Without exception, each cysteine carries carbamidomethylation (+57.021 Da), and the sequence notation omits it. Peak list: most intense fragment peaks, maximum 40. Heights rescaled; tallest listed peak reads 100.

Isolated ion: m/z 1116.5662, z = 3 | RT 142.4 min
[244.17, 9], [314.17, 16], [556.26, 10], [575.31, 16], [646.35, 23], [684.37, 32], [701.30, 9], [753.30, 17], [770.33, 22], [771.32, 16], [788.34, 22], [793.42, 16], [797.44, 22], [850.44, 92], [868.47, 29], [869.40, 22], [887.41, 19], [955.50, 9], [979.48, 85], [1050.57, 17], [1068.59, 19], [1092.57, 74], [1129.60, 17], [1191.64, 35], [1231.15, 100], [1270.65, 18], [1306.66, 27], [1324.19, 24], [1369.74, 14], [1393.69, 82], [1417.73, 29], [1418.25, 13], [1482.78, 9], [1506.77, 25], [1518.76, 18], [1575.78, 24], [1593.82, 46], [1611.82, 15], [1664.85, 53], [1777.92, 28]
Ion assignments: 575.31 y(5) | 646.35 y(6) | 793.42 y(7) | 850.44 y(8) | 979.48 y(9) | 1092.57 y(10) | 1191.64 y(11) | 1306.66 y(12) | 1393.69 y(13) | 1506.77 y(14) | 1593.82 y(15) | 1664.85 y(16) | 1777.92 y(17) | 1231.15 y(23)++ | 1324.19 y(25)++ | 314.17 b(3) | 701.30 b(7) | 788.34 b(8) | 887.41 b(9) | 1575.78 y(15)-H2O | 770.33 b(8)-H2O | 771.32 b(8)-NH3 | 869.40 b(9)-H2O | 556.26 internal-PLSEE
Ranking:
* VVDSNGESVPLSEEKIASISDVIEGFASEALR (0.99)
Formula: C144H235N37O54
Precursor mass error: -0.4 ppm
Explained intensity: 76%
Backbone bonds with an ion: 17 of 31
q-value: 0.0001
Observed mass: 3346.677 Da

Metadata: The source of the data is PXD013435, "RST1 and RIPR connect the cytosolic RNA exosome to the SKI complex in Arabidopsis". Sample origin: Arabidopsis thaliana. Sample conditions: strain: Col-0; material: flower buds. The proteins underwent trypsin digestion. Instrument: Q Exactive.